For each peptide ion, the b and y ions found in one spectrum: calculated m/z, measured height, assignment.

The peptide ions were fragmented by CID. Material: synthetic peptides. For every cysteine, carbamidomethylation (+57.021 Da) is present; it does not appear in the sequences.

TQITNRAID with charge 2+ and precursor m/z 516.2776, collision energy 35
230.114 41 b(2)
247.129 8 y(2)
318.166 3 y(3)
343.198 15 b(3)
357.698 3 b(6)^2
393.217 27 b(7)^2
401.725 2 y(7)^2
444.245 6 b(4)
449.759 100 b(8)^2
465.754 2 y(8)^2
474.267 3 y(4)
588.310 11 y(5)
689.358 51 y(6)
714.389 6 b(6)
785.426 41 b(7)
802.442 81 y(7)
898.510 3 b(8)

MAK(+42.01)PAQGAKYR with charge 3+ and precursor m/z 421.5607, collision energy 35
175.119 7 y(1)
203.085 6 b(2)
297.672 2 y(5)^2
338.182 2 y(2)
361.701 1 y(6)^2
363.684 1 b(7)^2
373.190 28 b(3)
397.219 2 y(7)^2
445.746 100 y(8)^2
466.277 2 y(3)
530.799 77 y(9)^2
537.314 1 y(4)
541.280 1 b(5)
566.317 71 y(10)^2
594.336 4 y(5)
722.394 1 y(6)
890.484 4 y(8)

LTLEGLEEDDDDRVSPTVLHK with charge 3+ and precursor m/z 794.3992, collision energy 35
328.223 1 b(3)
347.716 1 y(6)^2
457.266 6 b(4)
496.324 5 y(4)
514.287 3 b(5)
518.817 4 y(9)^2
576.330 7 y(10)^2
627.371 5 b(6)
633.844 4 y(11)^2
691.357 6 y(12)^2
694.425 6 y(6)
748.871 9 y(13)^2
751.336 5 b(13)^2
781.457 5 y(7)
813.392 22 y(14)^2
844.386 3 b(15)^2
877.913 56 y(15)^2
880.525 2 y(8)
885.456 2 b(8)
934.455 19 y(16)^2
962.966 100 y(17)^2
1000.483 2 b(9)
1027.487 58 y(18)^2
1036.626 2 y(9)
1084.029 61 y(19)^2
1118.042 3 b(20)^2
1134.553 10 y(20)^2
1230.537 2 b(11)

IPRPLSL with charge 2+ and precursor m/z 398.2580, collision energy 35
132.102 11 y(1)
211.144 6 b(2)
219.134 22 y(2)
289.195 1 b(5)^2
332.711 26 b(6)^2
341.716 100 y(6)^2
367.245 15 b(3)
429.271 9 y(4)
464.298 2 b(4)
577.382 31 b(5)
585.372 16 y(5)
664.414 35 b(6)
682.425 68 y(6)

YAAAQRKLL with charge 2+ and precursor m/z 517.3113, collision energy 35
235.108 22 b(2)
245.186 6 y(2)
306.145 13 b(3)
329.224 1 y(5)^2
364.742 7 y(6)^2
373.281 3 y(3)
377.182 3 b(4)
395.222 5 b(7)^2
400.261 65 y(7)^2
435.780 27 y(8)^2
451.764 100 b(8)^2
505.241 1 b(5)
529.382 7 y(4)
657.441 15 y(5)
661.342 5 b(6)
728.478 17 y(6)
789.437 17 b(7)
799.515 28 y(7)
870.552 2 y(8)

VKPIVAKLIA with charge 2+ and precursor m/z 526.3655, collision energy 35
203.139 3 y(2)
228.171 20 b(2)
412.784 38 y(8)^2
425.300 2 b(8)^2
438.307 2 b(4)
444.318 2 y(4)
476.831 4 y(9)^2
481.842 40 b(9)^2
515.355 4 y(5)
537.376 2 b(5)
608.413 4 b(6)
614.424 6 y(6)
727.508 3 y(7)
736.508 10 b(7)
824.560 100 y(8)
849.592 4 b(8)

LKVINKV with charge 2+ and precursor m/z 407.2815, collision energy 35
118.086 1 y(1)
242.186 31 b(2)
246.181 5 y(2)
341.255 14 b(3)
348.742 14 b(6)^2
350.739 22 y(6)^2
360.224 10 y(3)
454.339 5 b(4)
473.308 25 y(4)
568.382 4 b(5)
572.377 100 y(5)
696.477 11 b(6)
700.472 4 y(6)

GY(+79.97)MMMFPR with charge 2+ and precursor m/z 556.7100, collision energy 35
175.119 4 y(1)
272.172 45 y(2)
301.058 19 b(2)
419.240 100 y(3)
432.099 40 b(3)
528.199 17 y(7)^2
550.281 32 y(4)
563.139 7 b(4)
681.321 23 y(5)
694.180 60 b(5)
812.362 26 y(6)
841.248 46 b(6)
938.301 3 b(7)

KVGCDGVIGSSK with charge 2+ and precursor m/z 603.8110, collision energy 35
228.171 4 b(2)
234.145 6 y(2)
285.192 2 b(3)
321.177 5 y(3)
378.198 26 y(4)
415.215 3 b(8)^2
445.223 3 b(4)
461.719 2 y(9)^2
491.282 19 y(5)
530.758 2 b(11)^2
539.763 5 y(11)^2
560.250 37 b(5)
590.351 2 y(6)
647.372 48 y(7)
716.340 14 b(7)
762.399 14 y(8)
829.424 27 b(8)
886.445 8 b(9)
922.430 7 y(9)
973.477 12 b(10)
979.451 100 y(10)
1060.509 13 b(11)
1078.520 65 y(11)

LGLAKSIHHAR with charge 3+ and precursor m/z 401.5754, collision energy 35
171.113 7 b(2)
175.119 12 y(1)
192.111 11 y(3)^2
242.168 2 b(5)^2
246.156 8 y(2)
260.641 9 y(4)^2
284.197 5 b(3)
317.183 1 y(5)^2
342.226 1 b(7)^2
355.234 3 b(4)
360.699 10 y(6)^2
383.215 63 y(3)
410.756 6 b(8)^2
424.746 24 y(7)^2
460.265 74 y(8)^2
479.285 7 b(9)^2
483.329 3 b(5)
514.804 4 b(10)^2
516.807 40 y(9)^2
520.274 9 y(4)
545.317 100 y(10)^2
570.361 2 b(6)
633.358 3 y(5)
683.445 2 b(7)
720.390 8 y(6)
820.504 3 b(8)

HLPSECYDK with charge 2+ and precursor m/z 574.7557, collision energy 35
251.150 39 b(2)
506.226 3 y(8)^2
585.234 1 y(4)
898.361 100 y(7)
1002.399 2 b(8)
1011.445 4 y(8)

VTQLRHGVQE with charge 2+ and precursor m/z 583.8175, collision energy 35
201.123 21 b(2)
276.119 3 y(2)
375.187 5 y(3)
483.759 26 y(8)^2
534.283 1 y(9)^2
792.448 1 b(7)
891.516 3 b(8)
966.512 100 y(8)